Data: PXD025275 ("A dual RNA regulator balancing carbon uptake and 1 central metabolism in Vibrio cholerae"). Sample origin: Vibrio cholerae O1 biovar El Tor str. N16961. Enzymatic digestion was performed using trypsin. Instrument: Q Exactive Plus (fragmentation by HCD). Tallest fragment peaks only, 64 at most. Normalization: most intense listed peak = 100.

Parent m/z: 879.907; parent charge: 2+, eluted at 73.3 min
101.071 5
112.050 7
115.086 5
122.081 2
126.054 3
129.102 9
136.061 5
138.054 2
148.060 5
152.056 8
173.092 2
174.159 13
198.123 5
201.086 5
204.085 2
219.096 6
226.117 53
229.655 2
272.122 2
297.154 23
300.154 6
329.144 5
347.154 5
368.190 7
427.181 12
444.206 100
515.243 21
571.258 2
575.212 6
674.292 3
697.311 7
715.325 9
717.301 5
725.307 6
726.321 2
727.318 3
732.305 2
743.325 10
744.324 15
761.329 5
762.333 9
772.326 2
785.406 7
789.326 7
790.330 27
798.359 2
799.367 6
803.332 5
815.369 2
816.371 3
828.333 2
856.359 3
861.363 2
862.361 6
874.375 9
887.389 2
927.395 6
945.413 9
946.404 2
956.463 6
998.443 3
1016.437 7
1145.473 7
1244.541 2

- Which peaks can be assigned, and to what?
    148.060 y1
  219.096 y2
  347.154 y3
  444.206 y4
  515.243 y5
  956.463 y10
  201.086 b2
  300.154 b3
  732.305 b7
  803.332 b8
  874.375 b9
  945.413 b10
  329.144 y3-H2O
  427.181 y4-NH3
  726.321 y7-NH3
  856.359 b9-H2O
  927.395 b10-H2O
  998.443 b11-H2O
  173.092 a2
  198.123 PQ-CO internal
  226.117 PQ internal
  272.122 AAE internal
  297.154 APQ internal
  368.190 APQA internal
  101.071 immonium Q

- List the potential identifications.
  EAVETSDAAAAEVAPQAE (confident, 99%)

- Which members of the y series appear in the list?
  y1, y2, y3, y4, y5 and y10.

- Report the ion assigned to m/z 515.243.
  At m/z 515.243: y5, corresponding to the last 5 residues (APQAE), charge 1+.

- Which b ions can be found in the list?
  b2, b3, b7, b8, b9 and b10.

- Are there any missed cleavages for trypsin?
  No.